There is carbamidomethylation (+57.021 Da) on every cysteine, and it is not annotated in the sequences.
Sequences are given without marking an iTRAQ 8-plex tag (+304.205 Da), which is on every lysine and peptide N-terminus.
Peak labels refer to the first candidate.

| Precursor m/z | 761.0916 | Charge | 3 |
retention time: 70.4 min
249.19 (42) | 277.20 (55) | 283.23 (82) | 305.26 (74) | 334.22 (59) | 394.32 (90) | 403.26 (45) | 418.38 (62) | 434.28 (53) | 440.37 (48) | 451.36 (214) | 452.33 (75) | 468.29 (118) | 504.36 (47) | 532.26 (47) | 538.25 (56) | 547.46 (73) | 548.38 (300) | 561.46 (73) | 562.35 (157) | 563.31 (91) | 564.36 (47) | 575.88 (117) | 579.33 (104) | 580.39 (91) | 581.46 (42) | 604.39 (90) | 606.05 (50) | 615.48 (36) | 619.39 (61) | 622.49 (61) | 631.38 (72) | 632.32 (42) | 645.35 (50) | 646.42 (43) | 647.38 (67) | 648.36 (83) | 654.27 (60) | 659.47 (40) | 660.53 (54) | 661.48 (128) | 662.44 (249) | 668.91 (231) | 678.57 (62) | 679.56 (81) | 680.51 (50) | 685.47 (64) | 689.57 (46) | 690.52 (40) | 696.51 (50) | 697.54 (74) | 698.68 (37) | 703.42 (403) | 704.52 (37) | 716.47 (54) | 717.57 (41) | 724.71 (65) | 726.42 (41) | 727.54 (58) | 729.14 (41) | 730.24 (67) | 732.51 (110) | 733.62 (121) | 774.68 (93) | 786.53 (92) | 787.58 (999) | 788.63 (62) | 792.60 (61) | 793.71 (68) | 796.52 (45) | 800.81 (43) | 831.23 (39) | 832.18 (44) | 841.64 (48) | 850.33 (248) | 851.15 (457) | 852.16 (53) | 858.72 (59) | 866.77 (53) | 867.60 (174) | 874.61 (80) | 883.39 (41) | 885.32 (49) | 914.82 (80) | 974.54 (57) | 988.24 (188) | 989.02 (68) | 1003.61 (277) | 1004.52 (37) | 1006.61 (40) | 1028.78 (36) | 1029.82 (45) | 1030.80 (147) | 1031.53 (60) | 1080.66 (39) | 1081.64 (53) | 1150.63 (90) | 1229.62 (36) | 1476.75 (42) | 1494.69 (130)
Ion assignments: 451.36 y1 +K; 548.38 y2 +P; 619.39 y3 +A; 787.58 y5 +PA; 394.32 y5++; 547.46 b2 +EI; 662.44 b3 +D; 874.61 b5 +VL; 1003.61 b6 +E; 1150.63 b7 +F; 575.88 b7++; 604.39 b8++ +G; 668.91 b9++ +E; 1494.69 b11 +SA; 796.52 b12++ +P; 867.60 b14++ +AA; 703.42 b10-H2O++; 1476.75 b11-H2O; 452.33 y1 M+1; 788.63 y5 M+1; 1004.52 b6 M+1
Shortlist:
1. EIDVLEFGESAPAAPK [0.99]
Precursor mass error: +2.9 ppm | Intensity explained: 41% | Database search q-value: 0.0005 | From protein: Paralemmin-1 (Palm, Q920Q0) | Residues: 94-109 | Neutral mass: 2280.253 Da | Order not shown by the fragments: E1-I2, V4-L5, S10-A11

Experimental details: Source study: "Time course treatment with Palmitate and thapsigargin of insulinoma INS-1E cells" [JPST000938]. Sample: Rattus rattus. Sample conditions: material: INS-1E insulinoma cells; strain: INS-1E. Proteolytic enzyme: trypsin. Setup: LTQ Orbitrap Velos, CID. Low-resolution MS/MS; allow 0.5 m/z on fragment masses.